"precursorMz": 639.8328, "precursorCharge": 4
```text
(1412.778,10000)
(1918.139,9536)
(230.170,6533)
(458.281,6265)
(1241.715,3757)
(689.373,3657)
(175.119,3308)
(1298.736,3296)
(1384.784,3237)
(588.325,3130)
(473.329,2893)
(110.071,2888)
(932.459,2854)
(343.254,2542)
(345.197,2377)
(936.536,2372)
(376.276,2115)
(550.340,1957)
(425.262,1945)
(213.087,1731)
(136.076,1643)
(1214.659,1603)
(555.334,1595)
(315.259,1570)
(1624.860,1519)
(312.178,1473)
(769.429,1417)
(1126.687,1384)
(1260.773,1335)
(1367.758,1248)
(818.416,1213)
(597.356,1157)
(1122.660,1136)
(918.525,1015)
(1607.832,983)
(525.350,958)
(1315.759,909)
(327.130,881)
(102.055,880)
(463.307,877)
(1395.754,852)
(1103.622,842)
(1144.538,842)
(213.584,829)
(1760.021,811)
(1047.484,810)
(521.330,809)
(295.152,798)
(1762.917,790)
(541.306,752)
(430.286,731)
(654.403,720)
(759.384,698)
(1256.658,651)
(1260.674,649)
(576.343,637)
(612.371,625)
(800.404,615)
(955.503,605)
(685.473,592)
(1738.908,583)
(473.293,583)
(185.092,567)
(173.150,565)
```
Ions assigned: y1 = 175.119, y2 = 312.178, y3 = 425.262, y4 = 588.325, y5 = 689.373, y6 = 818.416, y7 = 932.459, y8 = 1047.484, y9 = 1144.538, b1 = 345.197, b2 = 458.281, b3 = 555.334, b4 = 654.403, b5 = 769.429, b6 = 1126.687, b7 = 1241.715, b8 = 1298.736, b9 = 1412.778, b11 = 1624.860, b12 = 1738.908, y2-NH3 = 295.152, y6-H2O = 800.404, b9-NH3 = 1395.754, b11-NH3 = 1607.832, a2 = 430.286, a9 = 1384.784, int PD-CO = 185.092, int PD = 213.087, int NPD = 327.130, int DK(tmt) = 473.293, immonium E = 102.055, immonium H = 110.071, immonium Y = 136.076, whole tag = 230.170
Possible peptides: {"(tmt)-DLPVDK(tmt)DGNPDNETYLHR": "99%"}
Calculated mass: 2555.3022 Da
Cleavages seen: 17 of 17

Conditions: Biological source: Homo sapiens. Conditions of this sample: material: esophageal biopsy; multiplexed: Barrett's esophagus, paired adjacent normal and non-Barrett's control biopsies. For digestion, trypsin was used. Acquisition instrument: Q Exactive HF-X. Charge deconvolution was applied to those fragments whose charge was readable.